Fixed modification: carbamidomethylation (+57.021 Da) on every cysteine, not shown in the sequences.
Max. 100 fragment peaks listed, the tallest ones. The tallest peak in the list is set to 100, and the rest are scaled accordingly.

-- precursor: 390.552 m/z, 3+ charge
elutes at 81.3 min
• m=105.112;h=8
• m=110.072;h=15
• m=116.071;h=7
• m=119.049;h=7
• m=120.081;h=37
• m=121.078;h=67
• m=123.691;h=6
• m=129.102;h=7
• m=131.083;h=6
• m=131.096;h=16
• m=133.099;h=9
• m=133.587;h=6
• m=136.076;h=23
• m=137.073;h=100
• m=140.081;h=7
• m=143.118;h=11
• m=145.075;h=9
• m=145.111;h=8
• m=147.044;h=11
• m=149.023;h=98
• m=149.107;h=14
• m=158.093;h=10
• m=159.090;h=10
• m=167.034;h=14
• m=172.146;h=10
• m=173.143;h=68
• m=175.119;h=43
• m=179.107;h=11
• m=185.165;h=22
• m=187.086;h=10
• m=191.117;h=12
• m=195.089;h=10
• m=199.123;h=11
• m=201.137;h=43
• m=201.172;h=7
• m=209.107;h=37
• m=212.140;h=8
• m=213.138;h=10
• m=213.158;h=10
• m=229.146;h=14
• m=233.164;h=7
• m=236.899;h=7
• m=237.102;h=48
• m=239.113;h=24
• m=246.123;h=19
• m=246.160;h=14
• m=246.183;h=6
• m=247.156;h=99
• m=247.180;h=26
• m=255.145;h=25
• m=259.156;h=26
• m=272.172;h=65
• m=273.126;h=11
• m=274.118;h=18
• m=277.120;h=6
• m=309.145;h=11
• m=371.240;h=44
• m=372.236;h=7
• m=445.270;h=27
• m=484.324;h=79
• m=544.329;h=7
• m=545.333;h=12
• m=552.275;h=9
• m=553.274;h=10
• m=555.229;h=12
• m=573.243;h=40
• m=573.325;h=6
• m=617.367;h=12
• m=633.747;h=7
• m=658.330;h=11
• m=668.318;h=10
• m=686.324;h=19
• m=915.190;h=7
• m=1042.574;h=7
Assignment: THGGYGIIVPR (prob. 99%)
Modified residues: none; Calculated monoisotopic mass: 1168.6353 Da; Explained intensity: 27%; Bonds covered: 6 of 10; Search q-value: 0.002; Measured neutral mass: 1168.634 Da
Peak assignments:
175.119  y1+
272.172  y2+
371.240  y3+
484.324  y4+
239.113  b2+
573.243  b6+
686.324  b7+
158.093  y1-NH3+
255.145  y2-NH3+
555.229  b6-H2O+
668.318  b7-H2O+
658.330  a7+
110.072  immonium H
136.076  immonium Y

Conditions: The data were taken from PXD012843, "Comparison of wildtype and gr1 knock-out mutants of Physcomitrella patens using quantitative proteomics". The sample derives from Physcomitrium patens. Sample details: material: protonema; treatment: low light; mixed genotypes: wild type background (plastid roGFP2 sensor line) and gr1 knockout. Digestion: trypsin. The fragmentation method was HCD, and the measurements were made on Q Exactive.